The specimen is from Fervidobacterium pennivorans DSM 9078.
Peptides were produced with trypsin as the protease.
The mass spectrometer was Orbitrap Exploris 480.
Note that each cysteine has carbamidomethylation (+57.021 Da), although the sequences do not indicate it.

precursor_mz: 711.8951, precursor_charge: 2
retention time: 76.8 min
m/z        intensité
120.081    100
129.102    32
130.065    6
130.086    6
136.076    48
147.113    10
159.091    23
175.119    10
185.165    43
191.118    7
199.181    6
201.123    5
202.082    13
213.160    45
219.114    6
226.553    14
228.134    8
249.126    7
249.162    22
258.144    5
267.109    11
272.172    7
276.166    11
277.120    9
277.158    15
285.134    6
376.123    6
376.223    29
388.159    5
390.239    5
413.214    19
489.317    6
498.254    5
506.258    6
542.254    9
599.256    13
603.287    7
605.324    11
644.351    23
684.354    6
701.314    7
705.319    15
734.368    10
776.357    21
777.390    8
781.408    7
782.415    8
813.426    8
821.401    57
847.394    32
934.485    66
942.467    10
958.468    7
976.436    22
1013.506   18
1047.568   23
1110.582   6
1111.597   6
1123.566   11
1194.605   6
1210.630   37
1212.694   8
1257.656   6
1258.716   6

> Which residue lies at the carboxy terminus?
Residue: arginine (R).

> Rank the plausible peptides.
{"VIYIISEVTETR": "99%"}

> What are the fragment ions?
  934.485 y8
  821.401 y7
  136.076 imm(Y)
  213.160 b2
  185.165 a2
  1210.630 y10
  376.223 b3
  1047.568 y9
  276.166 y2
  605.324 y5
  734.368 y6
  175.119 y1
  506.258 y4
  390.239 internal-IYI
Likely also present: SNWKSPLEAFEAAYEHEK [z=3] - y1 147.113, b2 202.082, b3 388.159, y3 413.214, y4 542.254, b5 603.287, y5 705.319, y6 776.357, b7 813.426, y7 847.394, b8 942.467, y8 976.436, b9 1013.506